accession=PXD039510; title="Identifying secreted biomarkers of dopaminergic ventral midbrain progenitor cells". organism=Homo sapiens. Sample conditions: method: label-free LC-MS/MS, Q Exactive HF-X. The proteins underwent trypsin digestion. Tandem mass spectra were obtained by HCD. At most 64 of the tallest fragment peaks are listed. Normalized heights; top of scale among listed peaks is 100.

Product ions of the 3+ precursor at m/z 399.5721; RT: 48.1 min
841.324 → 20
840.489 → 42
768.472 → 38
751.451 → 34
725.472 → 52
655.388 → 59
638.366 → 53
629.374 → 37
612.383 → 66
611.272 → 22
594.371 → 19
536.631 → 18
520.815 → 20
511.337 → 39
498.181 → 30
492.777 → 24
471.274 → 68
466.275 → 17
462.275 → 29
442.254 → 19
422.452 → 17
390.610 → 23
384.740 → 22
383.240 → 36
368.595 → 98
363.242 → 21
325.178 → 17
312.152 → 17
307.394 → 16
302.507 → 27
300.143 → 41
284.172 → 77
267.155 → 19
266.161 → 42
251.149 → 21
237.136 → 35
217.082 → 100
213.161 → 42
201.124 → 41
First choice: LVTDLTK[Carbamyl]VHK
Probability: 30%
Observed mass: 1195.694 Da
Marked peaks:
284.172  y2
383.240  y3
655.388  y5
768.472  y6
384.740  y6 2+
442.254  y7 2+
492.777  y8 2+
213.161  b2
266.161  y2-H2O
638.366  y5-NH3
751.451  y6-NH3